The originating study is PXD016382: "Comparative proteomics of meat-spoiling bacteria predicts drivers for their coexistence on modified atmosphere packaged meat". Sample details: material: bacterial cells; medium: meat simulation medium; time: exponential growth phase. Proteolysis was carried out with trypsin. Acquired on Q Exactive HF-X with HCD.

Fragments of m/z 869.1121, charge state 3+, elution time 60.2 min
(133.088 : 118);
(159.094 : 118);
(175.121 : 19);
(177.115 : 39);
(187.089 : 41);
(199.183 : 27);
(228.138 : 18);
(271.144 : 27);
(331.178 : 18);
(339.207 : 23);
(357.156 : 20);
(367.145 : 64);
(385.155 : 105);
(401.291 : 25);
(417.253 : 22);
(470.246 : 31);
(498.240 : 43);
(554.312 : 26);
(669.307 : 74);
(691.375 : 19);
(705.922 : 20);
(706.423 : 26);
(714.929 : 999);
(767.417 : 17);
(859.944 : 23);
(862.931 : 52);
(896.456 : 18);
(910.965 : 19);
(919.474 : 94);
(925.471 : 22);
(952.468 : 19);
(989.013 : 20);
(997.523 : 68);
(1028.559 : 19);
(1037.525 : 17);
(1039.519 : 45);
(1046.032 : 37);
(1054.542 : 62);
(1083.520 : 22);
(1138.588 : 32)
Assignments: 417.253: y4, 554.312: y5, 691.375: y6, 925.471: y8, 1039.519: y9, 1138.588: y10, 862.931: y15++, 919.474: y16++, 997.523: y18++, 1054.542: y19++, 385.155: b3, 498.240: b4, 669.307: b6, 910.965: y16-NH3++, 989.013: y18-NH3++, 1046.032: y19-NH3++, 367.145: b3-H2O, 357.156: a3, 470.246: a4, 271.144: internal NGV, 159.094: imm W
Ranked matches:
1) [-17.0265]-QSWLNGVINEETLVNSFHHQAAK: 0.99
Calculated monoisotopic mass: 2604.2721 Da | Precursor mass error: +16.3 ppm | Intensity explained: 40% | Bonds covered: 12 of 22 | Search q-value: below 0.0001 | Observed mass: 2604.314 Da | Residues the ladder does not order: Q1-W3, N9-L13, S16-F17, Q20-K23